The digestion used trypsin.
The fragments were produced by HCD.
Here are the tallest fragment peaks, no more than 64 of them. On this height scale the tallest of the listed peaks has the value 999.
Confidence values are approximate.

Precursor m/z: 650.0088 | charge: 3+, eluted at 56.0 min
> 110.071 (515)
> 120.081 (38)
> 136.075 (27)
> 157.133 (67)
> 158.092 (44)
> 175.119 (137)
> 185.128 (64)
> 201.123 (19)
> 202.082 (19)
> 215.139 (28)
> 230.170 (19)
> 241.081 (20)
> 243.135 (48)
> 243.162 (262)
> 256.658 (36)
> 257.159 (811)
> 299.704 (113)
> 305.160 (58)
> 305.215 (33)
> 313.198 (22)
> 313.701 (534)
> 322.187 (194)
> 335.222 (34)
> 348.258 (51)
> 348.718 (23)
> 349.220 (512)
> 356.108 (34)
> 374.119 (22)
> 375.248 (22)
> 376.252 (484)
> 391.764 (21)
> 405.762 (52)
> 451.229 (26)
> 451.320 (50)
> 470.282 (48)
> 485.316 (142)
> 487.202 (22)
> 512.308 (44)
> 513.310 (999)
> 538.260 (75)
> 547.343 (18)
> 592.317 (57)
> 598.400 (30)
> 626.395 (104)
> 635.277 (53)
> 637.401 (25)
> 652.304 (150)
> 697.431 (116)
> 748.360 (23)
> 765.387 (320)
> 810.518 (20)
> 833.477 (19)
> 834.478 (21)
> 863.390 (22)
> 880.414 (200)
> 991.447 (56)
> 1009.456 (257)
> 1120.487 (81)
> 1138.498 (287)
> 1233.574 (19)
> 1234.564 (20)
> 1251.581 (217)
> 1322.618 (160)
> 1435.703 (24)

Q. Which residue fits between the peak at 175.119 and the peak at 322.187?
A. The separation is 147.068, consistent with phenylalanine (F) at residue mass 147.068.

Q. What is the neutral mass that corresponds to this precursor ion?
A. First m/z − 1.00728, then × 3: 1947.005 Da.

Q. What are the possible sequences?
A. (+304.21)-AHLALEEDLNSEFR (99%)

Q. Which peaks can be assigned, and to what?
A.
* 110.071 = imm H
* 120.081 = imm F
* 157.133 = internal LA-CO
* 158.092 = y1-NH3+
* 175.119 = y1+
* 185.128 = internal LA
* 202.082 = internal NS
* 215.139 = internal LE-CO
* 243.135 = internal LE
* 257.159 = b2++
* 305.160 = y2-NH3+
* 305.215 = tag ion
* 313.701 = b3++
* 322.187 = y2+
* 348.258 = a1+
* 349.220 = b4++
* 356.108 = internal EED-H2O
* 374.119 = internal EED
* 376.252 = b1+
* 405.762 = b5++
* 451.229 = y3+
* 470.282 = b6++
* 485.316 = a2+
* 487.202 = internal LEED
* 513.310 = b2+
* 538.260 = y4+
* 592.317 = b8++
* 598.400 = a3+
* 626.395 = b3+
* 635.277 = y5-NH3+
* 652.304 = y5+
* 697.431 = b4+
* 748.360 = y6-NH3+
* 765.387 = y6+
* 810.518 = b5+
* 863.390 = y7-NH3+
* 880.414 = y7+
* 991.447 = y8-H2O+
* 1009.456 = y8+
* 1120.487 = y9-H2O+
* 1138.498 = y9+
* 1233.574 = y10-H2O+
* 1234.564 = y10-NH3+
* 1251.581 = y10+
* 1322.618 = y11+
* 1435.703 = y12+

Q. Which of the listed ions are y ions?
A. y1, y2, y3, y4, y5, y6, y7, y8, y9, y10, y11 and y12.

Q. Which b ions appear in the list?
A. b1, b2, b3, b4, b5, b6 and b8.

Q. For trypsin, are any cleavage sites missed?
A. No site was missed.